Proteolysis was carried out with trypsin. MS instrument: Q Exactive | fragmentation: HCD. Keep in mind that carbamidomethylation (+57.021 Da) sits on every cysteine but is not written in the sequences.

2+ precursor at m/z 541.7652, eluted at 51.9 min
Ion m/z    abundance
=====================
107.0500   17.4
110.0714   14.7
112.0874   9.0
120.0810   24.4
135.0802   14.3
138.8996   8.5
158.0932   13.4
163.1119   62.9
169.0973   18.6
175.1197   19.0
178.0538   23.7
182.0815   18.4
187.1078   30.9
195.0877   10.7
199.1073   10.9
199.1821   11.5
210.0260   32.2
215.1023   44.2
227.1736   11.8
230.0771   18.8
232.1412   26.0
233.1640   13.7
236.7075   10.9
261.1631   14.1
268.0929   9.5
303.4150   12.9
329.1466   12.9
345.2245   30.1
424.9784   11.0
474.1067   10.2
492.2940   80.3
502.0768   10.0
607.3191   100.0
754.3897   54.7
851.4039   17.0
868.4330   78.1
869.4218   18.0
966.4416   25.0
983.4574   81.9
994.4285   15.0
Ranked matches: {"VDNFDFLGR": "99%"}
PTMs: none | Precursor error: -3.1 ppm | Explained intensity: 64% | Bond coverage: 8 of 8 | Stretches of unproven order: none
What each peak is: y5 (607.3191), y8 (983.4574), y4 (492.2940), y7 (868.4330), y6 (754.3897), b2 (215.1023), a2 (187.1078), y3 (345.2245), y2 (232.1412), y8-NH3 (966.4416), immonium F (120.0810), y1 (175.1197), internal-DN (230.0771), b7 (851.4039), y1-NH3 (158.0932), b3 (329.1466), immonium R-NH3 (112.0874)